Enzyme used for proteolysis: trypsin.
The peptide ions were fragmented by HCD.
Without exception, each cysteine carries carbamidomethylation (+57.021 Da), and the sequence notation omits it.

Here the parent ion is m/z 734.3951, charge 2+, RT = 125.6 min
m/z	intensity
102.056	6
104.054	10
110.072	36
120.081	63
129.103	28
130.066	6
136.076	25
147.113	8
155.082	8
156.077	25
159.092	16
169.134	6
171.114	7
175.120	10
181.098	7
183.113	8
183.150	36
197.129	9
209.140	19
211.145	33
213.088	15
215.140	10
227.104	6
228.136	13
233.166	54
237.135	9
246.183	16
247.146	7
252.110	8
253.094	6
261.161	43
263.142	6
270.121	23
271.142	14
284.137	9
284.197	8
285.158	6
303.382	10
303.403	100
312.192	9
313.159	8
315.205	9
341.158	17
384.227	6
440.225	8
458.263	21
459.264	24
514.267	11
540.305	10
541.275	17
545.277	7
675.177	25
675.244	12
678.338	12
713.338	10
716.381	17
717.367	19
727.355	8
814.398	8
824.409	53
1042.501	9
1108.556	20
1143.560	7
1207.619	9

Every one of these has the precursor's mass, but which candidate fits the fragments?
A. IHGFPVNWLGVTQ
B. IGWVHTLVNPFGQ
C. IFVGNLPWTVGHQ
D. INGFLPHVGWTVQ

C, namely IFVGNLPWTVGHQ.

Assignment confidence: almost certain, 99%
Labelled peaks: {"imm H": 110.072, "imm F": 120.081, "imm W": 159.092, "a2+": 233.166, "b2+": 261.161, "internal VGN": 271.142, "y2+": 284.137, "internal GNL": 285.158, "y3+": 341.158, "internal VGNL": 384.227, "y4+": 440.225, "b5-NH3+": 514.267, "y5+": 541.275, "internal PWTVGH": 678.338, "y6+": 727.355, "y7+": 824.409, "y10+": 1108.556, "y11+": 1207.619}